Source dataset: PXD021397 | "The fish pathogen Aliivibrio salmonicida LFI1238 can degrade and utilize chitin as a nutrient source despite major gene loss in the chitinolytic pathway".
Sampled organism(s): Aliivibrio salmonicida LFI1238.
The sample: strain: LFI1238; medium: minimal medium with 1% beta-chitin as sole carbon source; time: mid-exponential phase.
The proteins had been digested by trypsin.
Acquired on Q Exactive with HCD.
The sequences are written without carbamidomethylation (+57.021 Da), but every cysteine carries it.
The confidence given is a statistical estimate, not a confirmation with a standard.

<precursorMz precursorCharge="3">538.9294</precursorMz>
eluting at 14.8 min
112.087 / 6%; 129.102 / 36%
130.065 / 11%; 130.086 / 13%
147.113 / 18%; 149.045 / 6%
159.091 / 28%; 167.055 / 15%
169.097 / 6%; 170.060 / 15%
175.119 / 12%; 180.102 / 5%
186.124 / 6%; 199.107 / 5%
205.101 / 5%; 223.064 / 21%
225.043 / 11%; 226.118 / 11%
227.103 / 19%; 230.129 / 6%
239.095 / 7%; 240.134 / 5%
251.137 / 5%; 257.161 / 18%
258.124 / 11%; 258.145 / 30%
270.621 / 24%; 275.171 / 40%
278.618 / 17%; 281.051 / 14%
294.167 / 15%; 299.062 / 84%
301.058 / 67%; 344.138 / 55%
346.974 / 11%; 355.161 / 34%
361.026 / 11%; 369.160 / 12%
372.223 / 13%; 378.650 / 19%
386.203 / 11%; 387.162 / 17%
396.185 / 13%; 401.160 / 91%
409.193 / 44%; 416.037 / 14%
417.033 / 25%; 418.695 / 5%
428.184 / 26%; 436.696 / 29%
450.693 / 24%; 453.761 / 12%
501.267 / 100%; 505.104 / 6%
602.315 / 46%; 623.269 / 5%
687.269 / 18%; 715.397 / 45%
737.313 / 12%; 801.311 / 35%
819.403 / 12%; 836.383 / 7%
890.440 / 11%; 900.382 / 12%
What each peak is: 147.113 is y1; 275.171 is y2; 501.267 is y4; 251.137 is y4 2+; 602.315 is y5; 715.397 is y6; 294.167 is b2; 409.193 is b3; 205.101 is b3 2+; 270.621 is b4 2+; 687.269 is b5; 344.138 is b5 2+; 801.311 is b6; 401.160 is b6 2+; 900.382 is b7; 450.693 is b7 2+; 129.102 is y1-H2O; 130.086 is y1-NH3; 257.161 is y2-H2O; 258.145 is y2-NH3; 386.203 is y3-H2O; 623.269 is b5-CH4SO; 737.313 is b6-CH4SO; 836.383 is b7-CH4SO; 199.107 is int TP; 227.103 is int PE; 355.161 is int PEQ; 112.087 is imm(R-NH3)
Peptide call: RHDMM(ox)NVLTPEQK [low, 50%]; or RHDM(ox)MNVLTPEQK [low, 50%]
Same sequence; the site is what is uncertain.
Protein match: Periplasmic protein CpxP (VSAL_I2796, B6EN62)
Position in protein: 140-152
Organism: Aliivibrio salmonicida
Measured neutral mass: 1613.766 Da